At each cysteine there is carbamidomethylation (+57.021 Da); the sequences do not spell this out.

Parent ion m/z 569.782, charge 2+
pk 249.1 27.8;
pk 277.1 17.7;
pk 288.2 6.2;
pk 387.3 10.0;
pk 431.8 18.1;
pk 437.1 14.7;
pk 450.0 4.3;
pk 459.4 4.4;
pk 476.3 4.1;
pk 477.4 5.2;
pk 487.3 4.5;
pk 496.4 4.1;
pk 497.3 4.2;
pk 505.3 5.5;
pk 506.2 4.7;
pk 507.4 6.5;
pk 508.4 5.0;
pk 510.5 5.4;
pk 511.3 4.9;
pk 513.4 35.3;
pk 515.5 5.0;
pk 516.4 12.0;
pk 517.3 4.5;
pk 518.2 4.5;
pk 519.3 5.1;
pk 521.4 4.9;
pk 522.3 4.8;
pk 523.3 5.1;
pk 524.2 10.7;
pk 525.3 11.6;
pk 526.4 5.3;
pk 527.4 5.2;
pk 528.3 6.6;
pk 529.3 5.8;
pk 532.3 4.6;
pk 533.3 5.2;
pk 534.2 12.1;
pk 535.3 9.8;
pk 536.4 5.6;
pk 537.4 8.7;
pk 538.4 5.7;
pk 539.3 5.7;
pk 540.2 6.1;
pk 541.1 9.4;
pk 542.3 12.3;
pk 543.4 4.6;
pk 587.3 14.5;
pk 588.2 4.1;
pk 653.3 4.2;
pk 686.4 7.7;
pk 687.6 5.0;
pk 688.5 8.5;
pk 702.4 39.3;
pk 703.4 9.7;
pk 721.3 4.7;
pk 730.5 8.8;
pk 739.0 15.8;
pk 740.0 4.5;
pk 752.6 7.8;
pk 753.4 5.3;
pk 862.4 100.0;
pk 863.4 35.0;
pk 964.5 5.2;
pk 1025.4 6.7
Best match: IYCDAEVIR - 99%
Modified residues: only the fixed ones
Chemical formula: C49H79N13O16S
Matched intensity: 58%
Cleavages seen: 8 of 8
Observed mass: 1137.549 Da
Matched peaks: 862.4 [y7+]; 702.4 [y6+]; 513.4 [y8++]; 863.4 [y7+ 13C]; 249.1 [a2+]; 431.8 [y7++]; 277.1 [b2+]; 437.1 [b3+]; 587.3 [y5+]; 534.2 [b4-H2O+]; 516.4 [y4+]; 524.2 [a4+]; 387.3 [y3+]; 703.4 [y6+ 13C]; 1025.4 [y8+]; 288.2 [y2+]; 964.5 [b8+]; 517.3 [y4+ 13C]; 588.2 [y5+ 13C]

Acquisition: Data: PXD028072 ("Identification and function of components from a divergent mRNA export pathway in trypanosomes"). The sample under study is from Trypanosoma cruzi Dm28c. The sample: strain: Dm28c; genotype: wild type. The proteins underwent trypsin digestion. Acquisition was done on LTQ Orbitrap XL ETD. Low-resolution MS/MS; allow 0.5 m/z on fragment masses.